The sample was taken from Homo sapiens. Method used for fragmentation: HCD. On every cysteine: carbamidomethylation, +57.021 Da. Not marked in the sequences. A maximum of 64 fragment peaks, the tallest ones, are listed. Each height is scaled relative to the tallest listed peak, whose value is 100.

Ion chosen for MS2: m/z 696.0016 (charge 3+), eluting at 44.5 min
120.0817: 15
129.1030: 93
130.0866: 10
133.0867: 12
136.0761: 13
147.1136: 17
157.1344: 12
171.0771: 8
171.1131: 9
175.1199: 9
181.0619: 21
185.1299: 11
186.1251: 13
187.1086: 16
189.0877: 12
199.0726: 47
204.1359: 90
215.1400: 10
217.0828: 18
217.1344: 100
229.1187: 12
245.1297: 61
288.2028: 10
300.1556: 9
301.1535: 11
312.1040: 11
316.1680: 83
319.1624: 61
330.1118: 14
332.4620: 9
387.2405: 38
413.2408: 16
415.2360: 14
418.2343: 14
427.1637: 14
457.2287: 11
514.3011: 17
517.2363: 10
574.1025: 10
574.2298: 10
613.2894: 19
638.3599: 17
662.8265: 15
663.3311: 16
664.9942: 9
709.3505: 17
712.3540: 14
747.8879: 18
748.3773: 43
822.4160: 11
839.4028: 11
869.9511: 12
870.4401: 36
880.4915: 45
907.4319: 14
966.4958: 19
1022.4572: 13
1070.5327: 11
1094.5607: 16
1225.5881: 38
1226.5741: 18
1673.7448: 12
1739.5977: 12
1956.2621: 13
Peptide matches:
1. ESMPFAVVGSDKEYQVN(deam)GK: 99%
Precursor error: +5.0 ppm; Intensity explained: 52%; Bond coverage: 12 of 18; Organism: Homo sapiens; Precursor neutral mass: 2084.983 Da
Ion assignments: 147.1136 y1; 204.1359 y2; 319.1624 y3; 418.2343 y4; 709.3505 y6; 966.4958 y8; 1225.5881 y11; 613.2894 y11 2+; 662.8265 y12 2+; 712.3540 y13 2+; 747.8879 y14 2+; 869.9511 y16 2+; 217.0828 b2; 129.1030 y1-H2O; 130.0866 y1-NH3; 186.1251 y2-H2O; 187.1086 y2-NH3; 301.1535 y3-H2O; 199.0726 b2-H2O; 330.1118 b3-H2O; 427.1637 b4-H2O; 574.2298 b5-H2O; 189.0877 a2; 316.1680 internal-PFA; 415.2360 internal-PFAV; 120.0817 Imm-F; 136.0761 Imm-Y; 663.3311 y12 2+ isotope